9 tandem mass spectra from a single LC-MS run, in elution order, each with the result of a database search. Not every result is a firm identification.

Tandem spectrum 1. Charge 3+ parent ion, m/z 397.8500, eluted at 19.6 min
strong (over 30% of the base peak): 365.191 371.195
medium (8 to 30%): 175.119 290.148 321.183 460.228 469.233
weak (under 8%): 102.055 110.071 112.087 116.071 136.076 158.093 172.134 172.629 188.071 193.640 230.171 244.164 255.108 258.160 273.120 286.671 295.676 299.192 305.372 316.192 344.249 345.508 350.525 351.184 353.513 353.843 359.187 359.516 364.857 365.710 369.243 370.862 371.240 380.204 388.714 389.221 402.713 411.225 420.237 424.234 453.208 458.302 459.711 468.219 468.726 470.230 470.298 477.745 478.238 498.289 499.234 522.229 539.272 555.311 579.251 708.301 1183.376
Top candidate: [+229.1629]-REGS[+79.9663]YDR 99%
Fragment annotation:
m/z 102.055: imm. E
m/z 112.087: imm. R-NH3
m/z 136.076: imm. Y
m/z 158.093: y1-NH3+
m/z 175.119: y1+
m/z 193.640: b1++
m/z 230.171: tag ion
m/z 258.160: b2++
m/z 273.120: y2-NH3+
m/z 286.671: b3++
m/z 290.148: y2+
m/z 321.183: b4-H3PO4++
m/z 365.191: precursor-H3PO4+++
m/z 402.713: b5-H3PO4++
m/z 453.208: y3+
m/z 460.228: b6-H3PO4++
m/z 498.289: b2-NH3+
m/z 522.229: y4-H3PO4+
m/z 555.311: b3-NH3+
m/z 579.251: y5-H3PO4+
m/z 708.301: y6-H3PO4+

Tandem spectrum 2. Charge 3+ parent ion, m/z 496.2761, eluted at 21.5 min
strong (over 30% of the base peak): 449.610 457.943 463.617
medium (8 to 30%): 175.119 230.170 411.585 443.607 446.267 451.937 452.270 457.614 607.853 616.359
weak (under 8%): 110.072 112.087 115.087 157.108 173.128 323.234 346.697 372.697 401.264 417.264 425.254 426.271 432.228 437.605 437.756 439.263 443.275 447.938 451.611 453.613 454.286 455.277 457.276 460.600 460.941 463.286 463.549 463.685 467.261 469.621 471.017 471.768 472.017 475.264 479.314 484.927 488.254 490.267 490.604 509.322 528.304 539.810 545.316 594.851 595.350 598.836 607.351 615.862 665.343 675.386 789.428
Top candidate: [+229.1629]-SDRSS[+79.9663]LK[+229.1629]R 55% or [+229.1629]-SDRS[+79.9663]SLK[+229.1629]R 40%
Fragment annotation for the leading candidate:
m/z 112.087: imm. R-NH3
m/z 157.108: y1-H2O+
m/z 175.119: y1+
m/z 230.170: tag ion
m/z 323.234: y3++
m/z 372.697: b5-H3PO4++
m/z 401.264: y5-H3PO4++
m/z 432.228: b2+
m/z 463.617: precursor-H3PO4+++
m/z 479.314: y6-H3PO4++
m/z 490.267: precursor-H2O+++
m/z 490.604: precursor-NH3+++
m/z 528.304: y6++

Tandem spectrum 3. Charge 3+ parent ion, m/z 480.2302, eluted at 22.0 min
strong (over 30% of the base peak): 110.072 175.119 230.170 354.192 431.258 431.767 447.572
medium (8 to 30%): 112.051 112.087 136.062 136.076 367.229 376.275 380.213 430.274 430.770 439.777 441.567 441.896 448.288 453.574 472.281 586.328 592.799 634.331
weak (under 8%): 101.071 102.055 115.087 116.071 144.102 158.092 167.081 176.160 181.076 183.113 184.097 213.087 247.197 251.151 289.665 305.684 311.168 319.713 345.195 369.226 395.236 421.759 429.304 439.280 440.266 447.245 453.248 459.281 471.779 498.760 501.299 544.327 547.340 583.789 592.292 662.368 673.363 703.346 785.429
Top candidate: [+229.1629]-DRHS[+79.9663]PFSQR 95%
Fragment annotation:
m/z 101.071: imm. Q
m/z 110.072: imm. H
m/z 112.087: imm. R-NH3
m/z 158.092: y1-NH3+
m/z 175.119: y1+
m/z 230.170: tag ion
m/z 251.151: b2++
m/z 311.168: b3-NH3++
m/z 345.195: b1+
m/z 354.192: b4-H3PO4++
m/z 447.572: precursor-H3PO4+++
m/z 498.760: y8-H3PO4++
m/z 501.299: b2+
m/z 634.331: y5+
m/z 703.346: y6-H3PO4+

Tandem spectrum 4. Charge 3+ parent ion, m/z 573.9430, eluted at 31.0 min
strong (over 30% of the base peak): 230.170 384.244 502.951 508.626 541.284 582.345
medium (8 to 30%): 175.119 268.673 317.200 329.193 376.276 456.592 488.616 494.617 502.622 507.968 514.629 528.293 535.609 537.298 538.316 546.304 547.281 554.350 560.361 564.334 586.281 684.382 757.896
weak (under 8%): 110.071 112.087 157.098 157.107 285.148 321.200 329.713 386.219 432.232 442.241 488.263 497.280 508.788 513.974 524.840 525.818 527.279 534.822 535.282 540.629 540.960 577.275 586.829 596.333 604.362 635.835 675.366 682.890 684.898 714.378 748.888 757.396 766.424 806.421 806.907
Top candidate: [+229.1629]-SS[+79.9663]VRSS[+79.9663]LREPGR 40% or [+229.1629]-SS[+79.9663]VRS[+79.9663]SLREPGR 40%
Fragment annotation for the leading candidate:
m/z 112.087: imm. R-NH3
m/z 157.107: y1-H2O+
m/z 175.119: y1+
m/z 230.170: tag ion
m/z 317.200: b1+
m/z 321.200: b4-H3PO4++
m/z 329.193: y3+
m/z 386.219: b2-H3PO4+
m/z 442.241: y8-H3PO4++
m/z 541.284: precursor-H3PO4+++
m/z 596.333: y5-H2O+

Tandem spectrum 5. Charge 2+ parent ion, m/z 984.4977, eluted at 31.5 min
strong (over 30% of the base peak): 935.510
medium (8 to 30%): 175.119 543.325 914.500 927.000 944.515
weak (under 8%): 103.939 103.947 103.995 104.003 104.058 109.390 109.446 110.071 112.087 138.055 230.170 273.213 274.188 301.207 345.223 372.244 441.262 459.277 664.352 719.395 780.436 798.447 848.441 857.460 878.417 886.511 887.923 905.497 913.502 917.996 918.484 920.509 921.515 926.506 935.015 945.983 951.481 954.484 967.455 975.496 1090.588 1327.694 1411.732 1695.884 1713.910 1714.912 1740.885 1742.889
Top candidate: [+229.1629]-AASPYSQRPAS[+79.9663]PTAVR 99%
Fragment annotation:
m/z 112.087: imm. R-NH3
m/z 175.119: y1+
m/z 230.170: tag ion
m/z 273.213: a1+
m/z 274.188: y2+
m/z 301.207: b1+
m/z 345.223: y3+
m/z 372.244: b2+
m/z 441.262: b3-H2O+
m/z 459.277: b3+
m/z 543.325: y5+
m/z 664.352: b11-H3PO4++
m/z 719.395: b5+
m/z 780.436: y8-H3PO4+
m/z 878.417: y8+
m/z 935.510: precursor-H3PO4++
m/z 975.496: precursor-H2O++
m/z 1090.588: b8+
m/z 1327.694: b11-H3PO4+
m/z 1411.732: y13-H3PO4+

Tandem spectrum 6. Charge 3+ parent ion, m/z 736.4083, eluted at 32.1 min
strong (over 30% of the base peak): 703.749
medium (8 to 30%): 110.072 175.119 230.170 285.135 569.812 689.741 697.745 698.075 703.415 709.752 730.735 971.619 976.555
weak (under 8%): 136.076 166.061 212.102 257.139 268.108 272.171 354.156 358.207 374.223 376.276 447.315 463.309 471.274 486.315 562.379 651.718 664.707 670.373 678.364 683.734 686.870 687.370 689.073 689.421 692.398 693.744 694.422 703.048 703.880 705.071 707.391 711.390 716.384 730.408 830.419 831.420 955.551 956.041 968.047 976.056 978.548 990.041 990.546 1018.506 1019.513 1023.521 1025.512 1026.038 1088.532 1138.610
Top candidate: [+229.1629]-GSPLS[+79.9663]NRQSPQTLK[+229.1629]R 65% or [+229.1629]-GSPLSNRQS[+79.9663]PQTLK[+229.1629]R 20%
Fragment annotation for the leading candidate:
m/z 175.119: y1+
m/z 230.170: tag ion
m/z 374.223: b2+
m/z 471.274: b3+
m/z 486.315: y6++
m/z 569.812: b9-H3PO4++
m/z 703.749: precursor-H3PO4+++
m/z 730.408: precursor-H2O+++
m/z 730.735: precursor-NH3+++
m/z 971.619: y6+
m/z 1138.610: b9-H3PO4+

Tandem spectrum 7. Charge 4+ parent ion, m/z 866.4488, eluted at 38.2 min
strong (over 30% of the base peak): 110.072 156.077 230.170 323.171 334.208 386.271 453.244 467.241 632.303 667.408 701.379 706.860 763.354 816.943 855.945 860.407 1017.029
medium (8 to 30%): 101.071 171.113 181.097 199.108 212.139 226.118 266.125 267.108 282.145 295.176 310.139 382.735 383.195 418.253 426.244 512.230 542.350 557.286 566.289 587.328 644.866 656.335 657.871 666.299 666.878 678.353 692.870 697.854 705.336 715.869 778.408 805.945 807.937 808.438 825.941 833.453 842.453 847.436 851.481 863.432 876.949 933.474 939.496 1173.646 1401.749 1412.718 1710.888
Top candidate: [+229.1629]-RPTT[+79.9663]PAPTPTTPPQPPDPSK[+229.1629]PPPGPMQH 80% or [+229.1629]-RPT[+79.9663]TPAPTPTTPPQPPDPSK[+229.1629]PPPGPMQH 10%
Fragment annotation for the leading candidate:
m/z 101.071: imm. Q
m/z 110.072: imm. H
m/z 156.077: y1+
m/z 171.113: int(PT-CO)
m/z 181.097: int(PT-H2O)
m/z 199.108: int(PT)
m/z 226.118: int(PQ)
m/z 230.170: tag ion
m/z 266.125: y2-H2O+
m/z 267.108: y2-NH3+
m/z 310.139: int(PPD)
m/z 323.171: int(PPQ)
m/z 334.208: b4-H3PO4++
m/z 382.735: b5-H3PO4++
m/z 383.195: b4++
m/z 386.271: b1+
m/z 418.253: b6-H3PO4++
m/z 467.241: b6++
m/z 512.230: y4+
m/z 542.350: int(PSK[+229.1629])
m/z 557.286: b8-H2O++
m/z 566.289: b8++
m/z 632.303: int(PPQPPD)
m/z 656.335: b10-H2O++
m/z 666.299: y6+
m/z 666.878: b11-H3PO4++
m/z 667.408: b4-H3PO4+
m/z 678.353: y17+++
m/z 692.870: y11-NH3++
m/z 701.379: y11++
m/z 706.860: b11-H2O++
m/z 715.869: b11++
m/z 763.354: y7+
m/z 847.436: y14-NH3++
m/z 851.481: int(PPDPSK[+229.1629])
m/z 855.945: y14++
m/z 860.407: y8+
m/z 876.949: b14++
m/z 933.474: b6+
m/z 1017.029: y17++
m/z 1401.749: y11+
m/z 1412.718: b11-H2O+
m/z 1710.888: y14+

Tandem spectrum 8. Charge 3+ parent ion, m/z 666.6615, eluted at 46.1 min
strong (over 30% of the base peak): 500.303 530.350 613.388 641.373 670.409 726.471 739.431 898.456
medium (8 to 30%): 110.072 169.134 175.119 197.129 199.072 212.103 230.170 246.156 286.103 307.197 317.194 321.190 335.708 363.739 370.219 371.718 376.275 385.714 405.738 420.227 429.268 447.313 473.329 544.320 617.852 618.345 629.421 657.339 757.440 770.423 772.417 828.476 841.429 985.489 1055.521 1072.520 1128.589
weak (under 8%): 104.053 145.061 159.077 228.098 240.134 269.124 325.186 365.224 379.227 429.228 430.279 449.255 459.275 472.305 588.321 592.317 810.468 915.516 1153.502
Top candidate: [+229.1629]-AAGALGSASSGS[+79.9663]MPNLAAR 98%
Fragment annotation:
m/z 104.053: imm. M
m/z 145.061: int(GS)
m/z 159.077: int(SA)
m/z 175.119: y1+
m/z 212.103: int(PN)
m/z 230.170: tag ion
m/z 246.156: y2+
m/z 317.194: y3+
m/z 321.190: y6++
m/z 325.186: int(PNL)
m/z 429.268: b3+
m/z 430.279: y4+
m/z 472.305: a4+
m/z 500.303: b4+
m/z 544.320: y5+
m/z 613.388: b5+
m/z 641.373: y6+
m/z 670.409: b6+
m/z 739.431: b7-H2O+
m/z 757.440: b7+
m/z 772.417: y7+
m/z 810.468: b8-H2O+
m/z 828.476: b8+
m/z 841.429: y8-H3PO4+
m/z 898.456: y9-H3PO4+
m/z 915.516: b9+
m/z 985.489: y10-H3PO4+
m/z 1072.520: y11-H3PO4+
m/z 1128.589: b12-H3PO4+

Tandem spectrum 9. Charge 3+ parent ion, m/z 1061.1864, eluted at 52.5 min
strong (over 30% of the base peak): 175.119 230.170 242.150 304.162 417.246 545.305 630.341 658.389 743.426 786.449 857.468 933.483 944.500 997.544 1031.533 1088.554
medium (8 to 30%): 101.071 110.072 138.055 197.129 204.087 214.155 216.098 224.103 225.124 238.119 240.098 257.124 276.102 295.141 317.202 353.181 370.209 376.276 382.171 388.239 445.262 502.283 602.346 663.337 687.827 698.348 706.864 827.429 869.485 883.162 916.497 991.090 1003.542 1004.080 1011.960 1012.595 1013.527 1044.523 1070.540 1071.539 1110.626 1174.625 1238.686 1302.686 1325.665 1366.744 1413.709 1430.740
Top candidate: [+229.1629]-SAGGQLNSSGPS[+79.9663]ASQLQQLQM[+15.9949]QLQLER 90% or [+229.1629]-SAGGQLNSSGPSAS[+79.9663]QLQQLQM[+15.9949]QLQLER 10%
Fragment annotation for the leading candidate:
m/z 101.071: imm. Q
m/z 175.119: y1+
m/z 214.155: int(QL-CO)
m/z 216.098: int(SQ)
m/z 230.170: tag ion
m/z 242.150: int(QL)
m/z 257.124: int(QQ)
m/z 276.102: int(QM[+15.9949])
m/z 304.162: y2+
m/z 317.202: b1+
m/z 370.209: int(QLQ)
m/z 388.239: b2+
m/z 417.246: y3+
m/z 445.262: b3+
m/z 502.283: b4+
m/z 545.305: y4+
m/z 602.346: a5+
m/z 630.341: b5+
m/z 658.389: y5+
m/z 706.864: y11-H2O++
m/z 743.426: b6+
m/z 786.449: y6+
m/z 857.468: b7+
m/z 869.485: y7-CH4SO+
m/z 933.483: y7+
m/z 944.500: b8+
m/z 997.544: y8-CH4SO+
m/z 1003.542: a9+
m/z 1013.527: b9-H2O+
m/z 1031.533: b9+
m/z 1044.523: y8-NH3+
m/z 1070.540: b10-H2O+
m/z 1071.539: b10-H2O+ 13C
m/z 1088.554: b10+
m/z 1110.626: y9-CH4SO+
m/z 1174.625: y9+
m/z 1238.686: y10-CH4SO+
m/z 1302.686: y10+
m/z 1325.665: b13-H3PO4+
m/z 1366.744: y11-CH4SO+
m/z 1413.709: y11-NH3+
m/z 1430.740: y11+

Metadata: Organism: Mus musculus. Liver lysed in 8 M urea, reduced, alkylated and trypsin-digested. Peptides TMT-labelled and pooled, fractionated by high-pH reverse-phase HPLC into 12 fractions, IMAC phosphopeptide enrichment, then LC-MS/MS on a Q Exactive Plus. Experimental condition: material: liver; extract: phosphopeptides (IMAC enrichment). The digestion used trypsin. Instrument: Q Exactive Plus; fragmentation: HCD.